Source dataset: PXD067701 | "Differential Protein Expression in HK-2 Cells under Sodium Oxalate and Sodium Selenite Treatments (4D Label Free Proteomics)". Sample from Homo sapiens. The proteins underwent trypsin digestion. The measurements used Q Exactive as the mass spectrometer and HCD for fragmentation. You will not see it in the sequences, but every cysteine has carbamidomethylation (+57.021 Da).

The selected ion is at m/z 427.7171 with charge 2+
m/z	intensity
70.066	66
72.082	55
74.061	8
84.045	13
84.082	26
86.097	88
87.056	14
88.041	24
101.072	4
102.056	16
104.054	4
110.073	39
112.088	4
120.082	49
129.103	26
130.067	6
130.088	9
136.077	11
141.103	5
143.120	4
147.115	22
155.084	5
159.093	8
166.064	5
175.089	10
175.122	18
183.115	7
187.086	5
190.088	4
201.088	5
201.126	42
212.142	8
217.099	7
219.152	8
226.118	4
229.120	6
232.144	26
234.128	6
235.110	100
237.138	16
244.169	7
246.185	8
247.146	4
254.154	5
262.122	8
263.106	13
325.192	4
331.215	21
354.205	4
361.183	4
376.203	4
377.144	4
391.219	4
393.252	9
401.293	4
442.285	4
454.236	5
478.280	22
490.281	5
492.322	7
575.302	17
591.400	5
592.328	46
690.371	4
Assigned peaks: [(175.12, "y1+ +R"), (232.14, "y2+ +G"), (331.22, "y3+ +V"), (478.28, "y4+ +F"), (592.33, "y5+ +N"), (263.11, "b2+ +DF"), (377.14, "b3+ +N"), (575.30, "y5-NH3+"), (88.04, "a1+"), (235.11, "a2+"), (72.08, "immonium V"), (87.06, "immonium N"), (112.09, "immonium R-NH3"), (120.08, "immonium F")]
Possible peptides: {"DFNFVGR": "good, 95%"}
Modified residues: none
Molecular formula: C39H55N11O11
Error: +13.3 ppm
Share of listed intensity explained: 41%
Cleavages seen: 5 of 6
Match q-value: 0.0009
Organism: Homo sapiens
Observed mass: 853.420 Da
Order not fixed by the main ion series: D1-F2